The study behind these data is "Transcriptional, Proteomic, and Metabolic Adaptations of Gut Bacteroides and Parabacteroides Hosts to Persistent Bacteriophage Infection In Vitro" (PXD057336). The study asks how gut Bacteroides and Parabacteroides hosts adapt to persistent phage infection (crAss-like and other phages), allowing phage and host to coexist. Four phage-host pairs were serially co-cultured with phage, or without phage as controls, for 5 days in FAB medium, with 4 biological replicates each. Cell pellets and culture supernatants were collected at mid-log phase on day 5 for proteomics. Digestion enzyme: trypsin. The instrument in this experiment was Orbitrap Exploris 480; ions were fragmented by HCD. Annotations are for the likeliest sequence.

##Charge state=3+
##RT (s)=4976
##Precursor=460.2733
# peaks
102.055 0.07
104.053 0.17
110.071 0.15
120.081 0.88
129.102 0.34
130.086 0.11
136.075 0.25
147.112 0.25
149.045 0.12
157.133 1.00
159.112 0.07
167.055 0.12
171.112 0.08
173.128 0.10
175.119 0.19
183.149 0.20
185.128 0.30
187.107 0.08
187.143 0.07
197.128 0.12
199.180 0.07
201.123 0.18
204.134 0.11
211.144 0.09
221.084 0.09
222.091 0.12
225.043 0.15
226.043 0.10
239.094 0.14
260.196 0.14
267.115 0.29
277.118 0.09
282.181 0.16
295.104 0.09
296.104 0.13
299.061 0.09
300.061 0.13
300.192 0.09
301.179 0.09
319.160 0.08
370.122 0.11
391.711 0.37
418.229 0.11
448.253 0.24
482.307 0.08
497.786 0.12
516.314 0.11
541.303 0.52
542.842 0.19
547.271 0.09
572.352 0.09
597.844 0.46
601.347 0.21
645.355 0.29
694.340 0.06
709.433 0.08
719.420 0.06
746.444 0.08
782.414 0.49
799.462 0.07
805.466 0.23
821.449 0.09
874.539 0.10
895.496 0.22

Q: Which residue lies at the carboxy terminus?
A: It is arginine (R).

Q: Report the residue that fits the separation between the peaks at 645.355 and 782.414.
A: The interval measures 137.059 and matches histidine (H), residue mass 137.059.

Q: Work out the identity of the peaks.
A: 175.119: y1, 516.314: y4, 645.355: y5, 782.414: y6, 391.711: y6++, 895.496: y7, 448.253: y7++, 497.786: y8++, 541.303: y9++, 597.844: y10++, 185.128: b2, 157.133: a2, 282.181: internal ISV-H2O, 300.192: internal ISV, 102.055: imm(E), 110.071: imm(H)

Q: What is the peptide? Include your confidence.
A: AIISVIHEVLER
Confidence: 99%